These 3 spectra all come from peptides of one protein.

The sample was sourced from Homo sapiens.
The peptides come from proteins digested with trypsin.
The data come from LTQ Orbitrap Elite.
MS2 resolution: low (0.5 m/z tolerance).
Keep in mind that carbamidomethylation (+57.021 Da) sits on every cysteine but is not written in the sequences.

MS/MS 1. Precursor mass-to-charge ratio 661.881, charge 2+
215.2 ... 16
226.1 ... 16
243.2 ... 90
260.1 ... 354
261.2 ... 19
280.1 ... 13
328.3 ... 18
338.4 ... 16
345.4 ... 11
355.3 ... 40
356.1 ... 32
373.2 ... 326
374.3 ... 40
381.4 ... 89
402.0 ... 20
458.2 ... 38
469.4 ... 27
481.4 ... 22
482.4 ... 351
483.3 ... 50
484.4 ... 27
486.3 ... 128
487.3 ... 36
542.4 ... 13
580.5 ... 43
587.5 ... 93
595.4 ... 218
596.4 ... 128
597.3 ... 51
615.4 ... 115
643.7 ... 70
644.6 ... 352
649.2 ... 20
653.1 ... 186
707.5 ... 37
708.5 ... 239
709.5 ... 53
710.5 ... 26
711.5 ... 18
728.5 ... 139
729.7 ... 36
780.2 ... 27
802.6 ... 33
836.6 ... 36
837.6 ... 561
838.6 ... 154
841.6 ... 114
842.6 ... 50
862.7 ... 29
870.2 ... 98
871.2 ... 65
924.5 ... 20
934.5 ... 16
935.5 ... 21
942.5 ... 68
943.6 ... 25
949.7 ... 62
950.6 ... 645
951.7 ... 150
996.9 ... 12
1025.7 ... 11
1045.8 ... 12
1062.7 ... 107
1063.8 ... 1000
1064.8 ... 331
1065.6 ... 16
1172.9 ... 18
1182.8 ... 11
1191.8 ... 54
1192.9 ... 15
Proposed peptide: MQLLEIITTEK(+4.03)
Probability correct: 0.99
Runners-up: none
Peak identities:
243.2 b2-NH3
260.1 b2
355.3 b3-H2O
373.2 b3
374.3 b3 iso1
381.4 y3
469.4 b4-NH3
482.4 y4
483.3 y4 iso1
486.3 b4
487.3 b4 iso1
595.4 y5
615.4 b5
653.1 prec-H2O++
708.5 y6
709.5 y6 iso1
728.5 b6
837.6 y7
838.6 y7 iso1
841.6 b7
842.6 b7 iso1
924.5 b8-H2O
942.5 b8
943.6 b8 iso1
950.6 y8
951.7 y8 iso1
1063.8 y9
1064.8 y9 iso1
1191.8 y10
1192.9 y10 iso1

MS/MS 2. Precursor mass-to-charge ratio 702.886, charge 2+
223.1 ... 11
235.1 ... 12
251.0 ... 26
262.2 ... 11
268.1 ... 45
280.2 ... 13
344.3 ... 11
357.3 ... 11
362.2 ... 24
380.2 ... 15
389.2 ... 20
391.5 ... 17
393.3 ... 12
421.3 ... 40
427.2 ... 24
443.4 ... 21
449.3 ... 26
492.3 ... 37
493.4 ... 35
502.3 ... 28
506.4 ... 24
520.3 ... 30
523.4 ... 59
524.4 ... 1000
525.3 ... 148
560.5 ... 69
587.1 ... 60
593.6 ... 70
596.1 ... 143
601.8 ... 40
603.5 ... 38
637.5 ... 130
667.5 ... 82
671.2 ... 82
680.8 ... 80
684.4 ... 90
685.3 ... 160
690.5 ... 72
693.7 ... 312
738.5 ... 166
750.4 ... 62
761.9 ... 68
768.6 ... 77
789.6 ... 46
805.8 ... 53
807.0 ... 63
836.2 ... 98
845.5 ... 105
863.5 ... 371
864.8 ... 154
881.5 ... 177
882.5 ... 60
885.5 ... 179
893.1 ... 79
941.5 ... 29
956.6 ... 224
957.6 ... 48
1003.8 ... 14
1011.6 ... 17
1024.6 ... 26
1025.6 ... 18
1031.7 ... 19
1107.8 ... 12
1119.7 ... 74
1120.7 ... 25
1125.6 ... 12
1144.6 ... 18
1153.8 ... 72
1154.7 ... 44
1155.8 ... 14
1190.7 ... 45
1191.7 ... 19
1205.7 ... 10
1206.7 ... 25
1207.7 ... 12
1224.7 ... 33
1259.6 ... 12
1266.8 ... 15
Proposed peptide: LTAYAM(+15.99)TIPFVR(+6.02)
Probability correct: 0.99
Runners-up: none
Peak identities:
421.3 a4
427.2 y3
443.4 y7++
449.3 b4
492.3 a5
502.3 b5-H2O
506.4 y4-H2O
520.3 b5
524.4 y4
525.3 y4 iso1
560.5 y9++
596.1 y10++
637.5 y5
667.5 b6
693.7 prec-H2O++
738.5 y6
750.4 b7-H2O
768.6 b7
863.5 b8-H2O
881.5 b8
882.5 b8 iso1
885.5 y7
956.6 y8
957.6 y8 iso1
1119.7 y9
1120.7 y9 iso1
1190.7 y10
1191.7 y10 iso1
1206.7 b11-H2O
1207.7 b11-H2O iso1
1224.7 b11

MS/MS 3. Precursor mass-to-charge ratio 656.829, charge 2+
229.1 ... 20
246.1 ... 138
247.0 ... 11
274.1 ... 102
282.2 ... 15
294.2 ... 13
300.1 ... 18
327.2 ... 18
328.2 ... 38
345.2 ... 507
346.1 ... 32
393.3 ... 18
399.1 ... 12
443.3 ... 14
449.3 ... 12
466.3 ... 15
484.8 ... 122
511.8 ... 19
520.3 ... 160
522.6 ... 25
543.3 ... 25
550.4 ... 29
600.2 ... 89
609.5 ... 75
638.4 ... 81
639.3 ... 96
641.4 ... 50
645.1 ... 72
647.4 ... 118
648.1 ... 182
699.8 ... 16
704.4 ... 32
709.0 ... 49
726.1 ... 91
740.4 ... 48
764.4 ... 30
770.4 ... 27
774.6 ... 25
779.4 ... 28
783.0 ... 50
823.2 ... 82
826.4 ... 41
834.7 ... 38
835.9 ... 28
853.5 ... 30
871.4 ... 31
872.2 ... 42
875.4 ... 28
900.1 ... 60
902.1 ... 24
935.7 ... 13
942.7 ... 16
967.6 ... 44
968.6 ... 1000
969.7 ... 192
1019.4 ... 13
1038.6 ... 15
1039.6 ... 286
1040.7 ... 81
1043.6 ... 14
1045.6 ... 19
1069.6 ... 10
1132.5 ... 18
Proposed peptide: CLAPMMSEVIR(+6.02)
Probability correct: 0.99
Runners-up: none
Peak identities:
246.1 a2
274.1 b2
345.2 b3
484.8 y8++
520.3 y9++
522.6 y4
609.5 y5
648.1 prec-H2O++
704.4 b6
740.4 y6
853.5 y7-H2O
871.4 y7
968.6 y8
969.7 y8 iso1
1039.6 y9
1040.7 y9 iso1

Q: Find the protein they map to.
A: Trifunctional enzyme subunit alpha, mitochondrial (HADHA, P40939).

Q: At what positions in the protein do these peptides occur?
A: LTAYAMTIPFVR (268-279), MQLLEIITTEK (506-516), CLAPMMSEVIR (550-560).

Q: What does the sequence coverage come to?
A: Covered: 34 of 763 residues = 4%.